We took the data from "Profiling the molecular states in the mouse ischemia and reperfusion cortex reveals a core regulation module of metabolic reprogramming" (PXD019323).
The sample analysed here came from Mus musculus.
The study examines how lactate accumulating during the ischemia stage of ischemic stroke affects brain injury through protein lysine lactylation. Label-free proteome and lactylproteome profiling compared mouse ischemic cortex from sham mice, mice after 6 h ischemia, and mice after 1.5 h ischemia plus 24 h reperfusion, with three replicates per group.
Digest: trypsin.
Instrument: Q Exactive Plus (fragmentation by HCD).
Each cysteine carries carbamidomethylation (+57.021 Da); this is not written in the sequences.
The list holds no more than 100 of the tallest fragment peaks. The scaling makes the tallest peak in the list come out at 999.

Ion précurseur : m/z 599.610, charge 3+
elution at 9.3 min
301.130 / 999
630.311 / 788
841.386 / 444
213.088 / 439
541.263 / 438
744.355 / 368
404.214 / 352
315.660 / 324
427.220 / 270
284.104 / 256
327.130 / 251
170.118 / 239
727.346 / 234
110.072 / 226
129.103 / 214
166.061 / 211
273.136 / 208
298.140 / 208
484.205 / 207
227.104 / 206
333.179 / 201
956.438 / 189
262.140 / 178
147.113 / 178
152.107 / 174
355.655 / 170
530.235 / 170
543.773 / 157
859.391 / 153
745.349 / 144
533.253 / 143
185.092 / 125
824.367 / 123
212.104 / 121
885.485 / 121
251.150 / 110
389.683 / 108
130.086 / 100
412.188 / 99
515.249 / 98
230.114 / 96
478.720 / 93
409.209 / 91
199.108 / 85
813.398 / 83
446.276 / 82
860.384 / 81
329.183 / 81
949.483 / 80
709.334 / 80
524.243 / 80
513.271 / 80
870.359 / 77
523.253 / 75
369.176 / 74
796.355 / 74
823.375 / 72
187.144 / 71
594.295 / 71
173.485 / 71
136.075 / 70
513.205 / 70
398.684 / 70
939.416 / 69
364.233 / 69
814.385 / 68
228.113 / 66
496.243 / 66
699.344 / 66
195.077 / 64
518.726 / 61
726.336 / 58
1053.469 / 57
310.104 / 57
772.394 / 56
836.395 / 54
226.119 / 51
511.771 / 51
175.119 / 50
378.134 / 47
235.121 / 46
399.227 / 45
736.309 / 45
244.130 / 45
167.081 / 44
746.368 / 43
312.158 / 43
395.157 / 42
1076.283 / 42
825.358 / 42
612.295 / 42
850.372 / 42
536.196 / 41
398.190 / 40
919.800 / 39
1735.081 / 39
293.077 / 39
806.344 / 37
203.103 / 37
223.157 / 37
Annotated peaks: 301.130 is b2 | 630.311 is y6 | 841.386 is b6 | 213.088 is internal-PD | 541.263 is internal-PDK[hydroxyisobutyryl]N | 744.355 is y7 | 404.214 is y4 | 315.660 is y6^2+ | 427.220 is internal-PDK[hydroxyisobutyryl] | 327.130 is internal-NPD | 727.346 is b5 | 110.072 is immonium H | 129.103 is y1-18 | 273.136 is a2 | 298.140 is internal-PEA | 484.205 is internal-PEAAD | 227.104 is internal-PE | 333.179 is y3 | 956.438 is y9 | 262.140 is y2 | 147.113 is y1 | 859.391 is y8 | 533.253 is y5 | 185.092 is internal-PD-28 | 824.367 is b6-17 | 212.104 is internal-NP | 130.086 is y1-17 | 412.188 is b6-18^2+ | 515.249 is y5-18 | 478.720 is y9^2+ | 199.108 is internal-PE-28 | 329.183 is internal-K[hydroxyisobutyryl]N | 709.334 is b5-18 | 369.176 is internal-PEAA | 823.375 is b6-18 | 136.075 is immonium Y | 513.205 is b4 | 939.416 is y9-17 | 699.344 is a5 | 518.726 is b8-17^2+ | 726.336 is y7-18 | 1053.469 is b8 | 235.121 is internal-HP | 244.130 is y2-18 | 612.295 is y6-18 | 398.190 is b3
Candidate: YHPDK[hydroxyisobutyryl]NPDNPEAADK
Confidence: 0.90
Could also be: n/a
Theoretical neutral mass: 1795.8013 Da | Share of listed intensity explained: 67% | Protein's organism: Mus musculus | Stretches of unproven order: Y1-H2